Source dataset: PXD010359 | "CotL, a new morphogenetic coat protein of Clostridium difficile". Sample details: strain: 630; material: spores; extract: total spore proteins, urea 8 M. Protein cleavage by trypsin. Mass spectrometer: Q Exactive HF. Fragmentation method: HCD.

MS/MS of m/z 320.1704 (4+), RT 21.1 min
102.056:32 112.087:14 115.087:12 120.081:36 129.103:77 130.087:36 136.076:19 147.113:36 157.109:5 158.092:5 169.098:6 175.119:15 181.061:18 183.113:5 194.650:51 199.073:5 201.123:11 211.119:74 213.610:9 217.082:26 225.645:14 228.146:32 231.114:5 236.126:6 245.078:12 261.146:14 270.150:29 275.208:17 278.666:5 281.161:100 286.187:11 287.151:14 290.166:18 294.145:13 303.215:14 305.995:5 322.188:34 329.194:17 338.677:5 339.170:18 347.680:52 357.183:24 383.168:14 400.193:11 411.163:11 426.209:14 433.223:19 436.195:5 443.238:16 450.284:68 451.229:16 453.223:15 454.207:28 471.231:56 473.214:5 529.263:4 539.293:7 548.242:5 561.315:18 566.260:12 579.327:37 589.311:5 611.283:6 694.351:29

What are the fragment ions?
m/z 147.113: y1 +K
m/z 303.215: y2 +R
m/z 450.284: y3 +F
m/z 225.645: y3++
m/z 579.327: y4 +E
m/z 290.166: y4++
m/z 694.351: y5 +D
m/z 347.680: y5++
m/z 228.146: b2 +AR
m/z 471.231: b4 +EN
m/z 129.103: y1-H2O
m/z 130.087: y1-NH3
m/z 286.187: y2-NH3
m/z 561.315: y4-H2O
m/z 281.161: y4-H2O++
m/z 338.677: y5-H2O++
m/z 339.170: y5-NH3++
m/z 211.119: b2-NH3
m/z 453.223: b4-H2O
m/z 454.207: b4-NH3
m/z 329.194: a3
m/z 443.238: a4
m/z 217.082: internal-DE-CO
m/z 245.078: internal-DE
m/z 400.193: internal-REN
m/z 433.223: internal-EFR
m/z 102.056: E immonium
m/z 112.087: R-NH3 immonium
m/z 120.081: F immonium

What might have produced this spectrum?
ARENLDEFRK (99%)

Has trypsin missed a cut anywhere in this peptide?
Yes, 2: after R2 and R9.